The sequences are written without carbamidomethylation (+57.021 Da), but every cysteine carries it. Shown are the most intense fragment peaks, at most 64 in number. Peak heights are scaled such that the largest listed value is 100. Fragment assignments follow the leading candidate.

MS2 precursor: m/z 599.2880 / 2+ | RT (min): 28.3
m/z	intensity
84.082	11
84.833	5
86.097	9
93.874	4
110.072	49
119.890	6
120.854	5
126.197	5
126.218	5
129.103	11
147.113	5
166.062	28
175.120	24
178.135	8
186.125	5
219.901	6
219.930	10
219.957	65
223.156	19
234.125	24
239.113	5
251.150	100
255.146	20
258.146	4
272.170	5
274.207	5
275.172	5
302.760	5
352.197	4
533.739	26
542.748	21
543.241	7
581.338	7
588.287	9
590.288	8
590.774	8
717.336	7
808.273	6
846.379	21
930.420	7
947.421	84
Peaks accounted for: b2 251.150, y7 947.421, imm(H) 110.072, y8-H2O^2 533.739, y1 175.120, y6 846.379, y8^2 542.748, a2 223.156, y4 588.287, imm(L/I) 86.097, parent-H2O^2 590.288, parent-NH3^2 590.774, y5 717.336, int HT 239.113, b3 352.197
What it could be:
- LHTEEHFER	very strong
PTMs: none | Elemental formula: C52H76N16O17 | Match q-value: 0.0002 | Observed mass: 1196.561 Da

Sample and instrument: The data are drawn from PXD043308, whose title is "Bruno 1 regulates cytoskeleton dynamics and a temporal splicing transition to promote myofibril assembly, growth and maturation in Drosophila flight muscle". Material from Drosophila melanogaster was analysed. The study examines how the CELF family RNA-binding protein Bruno 1 (Bru1) controls myofibril assembly, growth and maturation and a developmental splicing transition in Drosophila indirect flight muscle. Whole-proteome label-free mass spectrometry compared control (w1118) and bru1 mutant (bru1M2) flight muscle at 72 h after puparium formation and in 1-day adults, with 4 biological replicates per genotype, alongside mRNA-Seq. Sample details: material: flight muscle. The digest was prepared with trypsin. Peptides were fragmented with HCD and the spectra were recorded on Q Exactive HF.